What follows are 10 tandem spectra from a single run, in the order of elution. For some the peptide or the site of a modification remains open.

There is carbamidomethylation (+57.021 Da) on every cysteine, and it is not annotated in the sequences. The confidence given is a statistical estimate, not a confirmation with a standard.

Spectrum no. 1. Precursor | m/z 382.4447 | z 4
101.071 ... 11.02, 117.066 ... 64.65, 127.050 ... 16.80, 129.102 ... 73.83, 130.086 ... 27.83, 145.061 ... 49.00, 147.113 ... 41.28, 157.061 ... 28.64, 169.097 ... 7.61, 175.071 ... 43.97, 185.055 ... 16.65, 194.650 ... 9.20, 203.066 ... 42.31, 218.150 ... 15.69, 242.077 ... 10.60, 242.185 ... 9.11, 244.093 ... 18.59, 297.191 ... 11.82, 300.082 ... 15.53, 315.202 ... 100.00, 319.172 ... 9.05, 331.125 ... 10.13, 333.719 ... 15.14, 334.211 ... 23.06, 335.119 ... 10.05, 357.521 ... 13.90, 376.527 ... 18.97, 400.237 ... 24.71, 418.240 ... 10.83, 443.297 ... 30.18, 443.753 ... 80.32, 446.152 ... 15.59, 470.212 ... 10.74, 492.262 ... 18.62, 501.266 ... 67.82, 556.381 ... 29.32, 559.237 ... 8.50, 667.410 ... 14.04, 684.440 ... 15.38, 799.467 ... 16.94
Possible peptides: {"[+27.9949]-RVEHHDHAVVSGR": "speculative, 15%", "DSSGHTKYVYKNK": "speculative, 10%", "other": "fair, 75%"}
Another sequence also explains some of the peaks.
Neutral mass: 1525.750 Da
Labelled peaks, taking the likeliest candidate: 319.172 y3, 400.237 y4-H2O, 418.240 y4, 470.212 b7++

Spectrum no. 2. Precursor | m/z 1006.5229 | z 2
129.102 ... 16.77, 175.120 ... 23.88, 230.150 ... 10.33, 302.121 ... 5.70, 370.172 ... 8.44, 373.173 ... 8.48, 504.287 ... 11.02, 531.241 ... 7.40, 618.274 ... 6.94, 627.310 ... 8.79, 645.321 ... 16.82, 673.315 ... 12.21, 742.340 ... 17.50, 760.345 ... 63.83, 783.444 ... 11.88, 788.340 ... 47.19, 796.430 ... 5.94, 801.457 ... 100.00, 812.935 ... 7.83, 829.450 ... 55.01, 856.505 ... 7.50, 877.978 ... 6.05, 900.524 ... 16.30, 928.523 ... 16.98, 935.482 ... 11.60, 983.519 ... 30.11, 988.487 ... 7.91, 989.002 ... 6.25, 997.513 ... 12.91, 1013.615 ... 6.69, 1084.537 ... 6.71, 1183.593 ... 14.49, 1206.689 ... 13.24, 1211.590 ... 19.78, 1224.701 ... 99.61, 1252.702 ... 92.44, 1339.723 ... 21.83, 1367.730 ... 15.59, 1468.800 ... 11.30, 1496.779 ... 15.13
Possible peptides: {"AASGTKEDPNLVPS[+27.9949]ISNKR": "fair, 70%", "other": "speculative, 30%"}
Neutral mass: 2011.031 Da
Labelled peaks: 175.120 y1, 230.150 int TK, 370.172 b5-H2O, 373.173 int KED, 504.287 y4, 627.310 b7-H2O, 645.321 b7, 742.340 b8-H2O, 760.345 b8, 812.935 y14++, 829.450 y7, 928.523 y8, 935.482 y17++, 997.513 parent-H2O++, 1084.537 b11, 1183.593 b12, 1252.702 y11, 1367.730 y12, 1496.779 y13

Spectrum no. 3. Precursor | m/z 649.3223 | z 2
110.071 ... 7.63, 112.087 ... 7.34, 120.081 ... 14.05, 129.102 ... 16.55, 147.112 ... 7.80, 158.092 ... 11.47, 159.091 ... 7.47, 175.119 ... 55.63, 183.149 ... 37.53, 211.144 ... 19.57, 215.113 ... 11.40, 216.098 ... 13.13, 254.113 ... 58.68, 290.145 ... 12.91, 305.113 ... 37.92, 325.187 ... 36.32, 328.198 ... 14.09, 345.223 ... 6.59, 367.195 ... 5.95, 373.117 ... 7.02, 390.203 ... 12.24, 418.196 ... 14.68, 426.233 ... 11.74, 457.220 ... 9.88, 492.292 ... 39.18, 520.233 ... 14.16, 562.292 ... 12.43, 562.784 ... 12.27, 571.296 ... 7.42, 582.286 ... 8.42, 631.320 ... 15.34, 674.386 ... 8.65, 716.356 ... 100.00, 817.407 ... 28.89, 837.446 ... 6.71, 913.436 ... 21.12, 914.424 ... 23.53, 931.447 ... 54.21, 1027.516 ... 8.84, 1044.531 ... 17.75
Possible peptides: {"[+27.9949]-GAPLNTPVTEDR": "good, 85%", "other": "speculative, 15%"}
PTMs: formylation on the N-terminus
Elemental formula: C54H88N16O21
Precursor mass error: -0.7 ppm
Protein match: Electron transfer flavoprotein-ubiquinone oxidoreductase, mitochondrial (Etfdh, Q921G7)
Neutral mass: 1296.630 Da
Order taken from the database: G1-A2, P7-V8, T9-E10
Labelled peaks: 112.087 Imm-R-NH3, 158.092 y1-NH3, 175.119 y1, 183.149 int PL-CO, 211.144 int PL, 216.098 int NT, 254.113 b3, 290.145 y2, 325.187 int PLN, 367.195 b4, 426.233 int PLNT, 457.220 y8-H2O++, 520.233 y4, 562.292 y10-H2O++, 562.784 y10-NH3++, 571.296 y10++, 582.286 b6, 716.356 y6, 817.407 y7, 913.436 y8-H2O, 914.424 y8-NH3, 931.447 y8, 1044.531 y9

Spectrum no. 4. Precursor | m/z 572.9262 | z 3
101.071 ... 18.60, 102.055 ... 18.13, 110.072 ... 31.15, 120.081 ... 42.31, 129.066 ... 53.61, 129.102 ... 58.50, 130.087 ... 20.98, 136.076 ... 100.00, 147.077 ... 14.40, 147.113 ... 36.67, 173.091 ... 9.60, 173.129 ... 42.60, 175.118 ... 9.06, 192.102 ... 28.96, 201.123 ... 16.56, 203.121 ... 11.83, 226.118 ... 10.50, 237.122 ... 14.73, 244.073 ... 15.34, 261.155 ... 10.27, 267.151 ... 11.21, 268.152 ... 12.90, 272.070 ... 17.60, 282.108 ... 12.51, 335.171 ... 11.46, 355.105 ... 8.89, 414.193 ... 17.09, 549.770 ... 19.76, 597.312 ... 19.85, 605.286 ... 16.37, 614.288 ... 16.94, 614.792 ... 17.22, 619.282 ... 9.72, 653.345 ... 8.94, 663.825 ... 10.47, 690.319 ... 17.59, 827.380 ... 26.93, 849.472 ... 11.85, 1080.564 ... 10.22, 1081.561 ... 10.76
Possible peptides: {"ECTVETAVHAS[+27.9949]GWNK": "good, 85%", "other": "speculative, 15%"}
PTMs: formylation on S11
Elemental formula: C72H109N21O26S
Precursor mass error: -0.3 ppm
Protein match: Bcl-2-like protein 13 (Bcl2l13, P59017)
Neutral mass: 1715.757 Da
Order taken from the database: E1-T3, T6-V8, S11-W13
Labelled peaks: 102.055 a1, 110.072 Imm-H, 129.102 y1-H2O, 130.087 y1-NH3, 147.113 y1, 261.155 y2, 272.070 b2-H2O, 414.193 y7++, 549.770 y10++, 605.286 y11-H2O++, 614.288 y11++, 614.792 y11++ iso1, 619.282 y5, 663.825 y12++, 690.319 y6, 827.380 y7

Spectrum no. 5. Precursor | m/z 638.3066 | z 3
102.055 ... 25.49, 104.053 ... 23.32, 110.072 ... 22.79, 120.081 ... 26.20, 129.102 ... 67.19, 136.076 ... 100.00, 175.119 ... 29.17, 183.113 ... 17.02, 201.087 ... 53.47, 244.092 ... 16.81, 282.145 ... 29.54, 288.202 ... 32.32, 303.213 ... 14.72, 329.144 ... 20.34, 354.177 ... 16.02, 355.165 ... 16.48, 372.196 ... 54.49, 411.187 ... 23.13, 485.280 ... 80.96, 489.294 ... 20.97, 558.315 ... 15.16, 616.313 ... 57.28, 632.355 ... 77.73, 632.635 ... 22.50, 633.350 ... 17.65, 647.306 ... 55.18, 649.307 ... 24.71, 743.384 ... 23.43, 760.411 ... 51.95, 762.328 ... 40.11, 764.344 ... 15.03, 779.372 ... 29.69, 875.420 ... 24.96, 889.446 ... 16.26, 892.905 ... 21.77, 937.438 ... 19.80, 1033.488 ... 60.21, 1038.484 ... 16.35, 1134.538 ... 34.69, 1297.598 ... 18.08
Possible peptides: {"KGADIMYT[-18.0106]GTLDCW[+15.9949]RK": "tentative, 40%", "other": "tentative, 60%"}
Neutral mass: 1911.898 Da
Labelled peaks: 104.053 Imm-M, 120.081 b3-H2O++, 129.102 y1-H2O, 136.076 Imm-Y, 244.092 int GAD, 303.213 y2, 354.177 b4-H2O, 355.165 b4-NH3, 485.280 b5, 616.313 b6, 632.635 parent-NH3+++, 647.306 y4-H2O, 649.307 y10++, 762.328 y5-H2O, 779.372 b7, 875.420 y6-H2O, 892.905 y15++, 1033.488 y8-H2O, 1134.538 y9, 1297.598 y10

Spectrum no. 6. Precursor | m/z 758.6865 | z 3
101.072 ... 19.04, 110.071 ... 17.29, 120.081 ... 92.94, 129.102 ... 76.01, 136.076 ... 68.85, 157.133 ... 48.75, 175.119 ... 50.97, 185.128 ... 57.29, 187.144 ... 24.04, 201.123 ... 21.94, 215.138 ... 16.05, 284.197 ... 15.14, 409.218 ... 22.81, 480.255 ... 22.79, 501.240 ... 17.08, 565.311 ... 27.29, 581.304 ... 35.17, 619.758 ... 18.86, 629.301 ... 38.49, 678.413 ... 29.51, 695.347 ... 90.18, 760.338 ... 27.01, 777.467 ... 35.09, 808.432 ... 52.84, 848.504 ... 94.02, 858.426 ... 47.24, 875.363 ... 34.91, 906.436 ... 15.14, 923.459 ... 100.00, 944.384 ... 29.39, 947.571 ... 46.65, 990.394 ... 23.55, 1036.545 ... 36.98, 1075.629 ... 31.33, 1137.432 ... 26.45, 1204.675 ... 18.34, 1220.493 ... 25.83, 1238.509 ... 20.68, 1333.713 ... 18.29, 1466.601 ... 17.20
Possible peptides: {"RSQEQMDS[+27.9949]FTLDINTAYAR": "fair, 80%", "RSQEQMDSFT[+27.9949]LDINTAYAR": "speculative, 10%"}
Too few site-determining ions to place the modification firmly.
Protein match: MICOS complex subunit Mic60 (Immt, Q8CAQ8)
Neutral mass: 2273.038 Da
Labelled peaks, taking the likeliest candidate: 101.072 Imm-Q, 120.081 Imm-F, 136.076 Imm-Y, 175.119 y1, 187.144 int TL-CO, 215.138 int TL, 409.218 y3, 480.255 y4, 501.240 b4, 581.304 y5, 619.758 b10++, 629.301 b5, 695.347 y6, 760.338 b6, 808.432 y7, 875.363 b7, 906.436 y8-NH3, 923.459 y8, 990.394 b8, 1036.545 y9, 1220.493 b10-H2O, 1238.509 b10

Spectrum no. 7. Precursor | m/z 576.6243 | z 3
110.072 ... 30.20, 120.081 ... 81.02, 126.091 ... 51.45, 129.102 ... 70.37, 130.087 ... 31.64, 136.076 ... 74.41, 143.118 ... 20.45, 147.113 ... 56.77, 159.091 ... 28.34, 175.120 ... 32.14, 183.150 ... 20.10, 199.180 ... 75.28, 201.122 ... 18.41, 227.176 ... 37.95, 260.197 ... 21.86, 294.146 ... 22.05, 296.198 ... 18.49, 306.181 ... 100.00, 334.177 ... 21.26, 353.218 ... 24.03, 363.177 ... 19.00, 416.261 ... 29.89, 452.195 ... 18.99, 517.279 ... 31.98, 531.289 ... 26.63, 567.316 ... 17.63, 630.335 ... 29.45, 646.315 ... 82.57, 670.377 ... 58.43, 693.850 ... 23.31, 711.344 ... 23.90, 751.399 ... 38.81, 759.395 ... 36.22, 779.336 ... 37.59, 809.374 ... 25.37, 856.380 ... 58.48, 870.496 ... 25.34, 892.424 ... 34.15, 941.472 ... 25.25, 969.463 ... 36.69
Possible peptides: {"[+27.9949]-VDVERDNLIDDLQR": "good, 85%", "other": "speculative, 15%"}
PTMs: formylation on the N-terminus
Elemental formula: C71H118N22O28
Precursor mass error: +1.4 ppm
Protein match: Desmin (Des, P31001)
Neutral mass: 1726.851 Da
Order taken from the database: V1-V3, E4-N7, L12-Q13
Labelled peaks: 175.120 y1, 416.261 y3, 531.289 y4, 646.315 y5, 693.850 y11++, 759.395 y6, 856.380 b7, 941.472 a8, 969.463 b8

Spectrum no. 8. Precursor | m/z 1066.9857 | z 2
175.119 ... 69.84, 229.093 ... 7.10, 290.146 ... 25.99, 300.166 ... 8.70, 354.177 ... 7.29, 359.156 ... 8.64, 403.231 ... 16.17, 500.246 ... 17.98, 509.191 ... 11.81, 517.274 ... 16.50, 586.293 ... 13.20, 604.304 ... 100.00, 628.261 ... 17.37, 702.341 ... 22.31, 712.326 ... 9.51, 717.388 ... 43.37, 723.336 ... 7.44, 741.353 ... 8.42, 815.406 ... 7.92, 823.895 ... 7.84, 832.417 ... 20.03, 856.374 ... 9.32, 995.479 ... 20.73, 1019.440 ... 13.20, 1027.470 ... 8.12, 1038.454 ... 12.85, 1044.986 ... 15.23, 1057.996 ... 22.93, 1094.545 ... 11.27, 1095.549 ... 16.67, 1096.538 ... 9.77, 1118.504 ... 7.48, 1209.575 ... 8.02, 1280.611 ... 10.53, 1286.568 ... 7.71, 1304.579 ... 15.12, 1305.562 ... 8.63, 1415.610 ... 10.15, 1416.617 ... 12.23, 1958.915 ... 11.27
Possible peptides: {"GTGGVDTAAVADVYDISNIDR, carrying an aluminium ion in place of three protons (+23.958 Da) at an undetermined site": "good, 90%"}
Protein match: Creatine kinase S-type, mitochondrial (Ckmt2, Q6P8J7)
Neutral mass: 2131.957 Da
Labelled peaks: 175.119 y1, 290.146 y2, 354.177 b5-H2O, 359.156 int DTAA, 403.231 y3, 500.246 y4-NH3, 517.274 y4, 586.293 y5-H2O, 604.304 y5, 712.326 b9-H2O, 717.388 y6, 832.417 y7, 995.479 y8, 1094.545 y9, 1286.568 y11-H2O, 1304.579 y11

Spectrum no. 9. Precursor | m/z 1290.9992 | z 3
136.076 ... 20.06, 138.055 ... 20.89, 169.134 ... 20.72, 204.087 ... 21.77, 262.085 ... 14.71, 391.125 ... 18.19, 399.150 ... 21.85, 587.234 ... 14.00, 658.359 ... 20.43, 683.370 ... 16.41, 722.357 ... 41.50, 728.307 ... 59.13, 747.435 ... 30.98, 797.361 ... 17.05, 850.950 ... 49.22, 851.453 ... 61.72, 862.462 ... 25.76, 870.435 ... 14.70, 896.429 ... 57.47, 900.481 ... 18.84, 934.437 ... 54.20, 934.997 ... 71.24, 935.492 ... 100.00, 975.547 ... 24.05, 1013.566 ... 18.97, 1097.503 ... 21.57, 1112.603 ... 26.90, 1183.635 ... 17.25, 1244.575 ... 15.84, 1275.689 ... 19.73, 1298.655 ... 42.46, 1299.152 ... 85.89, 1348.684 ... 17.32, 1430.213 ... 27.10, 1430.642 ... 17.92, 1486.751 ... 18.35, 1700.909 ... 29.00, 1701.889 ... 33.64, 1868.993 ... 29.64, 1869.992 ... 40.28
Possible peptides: {"K[+27.9949]GSITSVQAIYVPADDLTDPAPATTFAHLDATTVLSR": "speculative, 10%", "[+27.9949]-KGSITSVQAIYVPADDLTDPAPATTFAHLDATTVLSR": "speculative, 10%", "KGS[+27.9949]ITSVQAIYVPADDLTDPAPATTFAHLDATTVLSR": "speculative, 5%", "KGSITS[+27.9949]VQAIYVPADDLTDPAPATTFAHLDATTVLSR": "speculative, 5%", "other": "fair, 70%"}
Too few site-determining ions to place the modification firmly.
Neutral mass: 3869.976 Da
Labelled peaks, taking the likeliest candidate: 136.076 Imm-Y, 399.150 int PADD, 683.370 b7-H2O, 747.435 y7, 850.950 y16++, 851.453 y16++ iso1, 862.462 y8, 900.481 b9, 934.997 y18++, 935.492 b18-H2O++, 975.547 y9, 1013.566 b10, 1112.603 y10, 1183.635 y11, 1275.689 b12, 1298.655 y25++, 1299.152 y25++ iso1, 1700.909 y16, 1868.993 y18, 1869.992 b18-H2O

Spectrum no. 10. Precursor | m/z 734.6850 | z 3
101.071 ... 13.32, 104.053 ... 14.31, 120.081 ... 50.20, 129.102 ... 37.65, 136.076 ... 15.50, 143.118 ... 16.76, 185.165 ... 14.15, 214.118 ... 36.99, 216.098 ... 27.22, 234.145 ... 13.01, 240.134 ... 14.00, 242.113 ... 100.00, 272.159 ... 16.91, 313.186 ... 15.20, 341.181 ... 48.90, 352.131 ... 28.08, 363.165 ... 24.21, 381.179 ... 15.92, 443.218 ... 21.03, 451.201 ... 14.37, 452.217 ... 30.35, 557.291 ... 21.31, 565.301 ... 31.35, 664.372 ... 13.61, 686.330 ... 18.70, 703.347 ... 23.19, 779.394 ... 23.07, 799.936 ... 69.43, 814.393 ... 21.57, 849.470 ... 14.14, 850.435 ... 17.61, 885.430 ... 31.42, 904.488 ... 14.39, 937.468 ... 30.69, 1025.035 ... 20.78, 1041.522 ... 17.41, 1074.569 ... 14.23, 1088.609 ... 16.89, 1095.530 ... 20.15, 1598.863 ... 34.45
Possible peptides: none found
Neutral mass: 2201.033 Da

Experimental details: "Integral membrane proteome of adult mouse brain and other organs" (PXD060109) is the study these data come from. The sample was obtained from Mus musculus. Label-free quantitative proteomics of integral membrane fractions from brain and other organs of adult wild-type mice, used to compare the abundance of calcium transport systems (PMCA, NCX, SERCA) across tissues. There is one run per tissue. Conditions of this sample: genotype: wild type; material: heart; extract: integral membrane fraction (carbonate-extracted); time: adult. Cleaved with trypsin.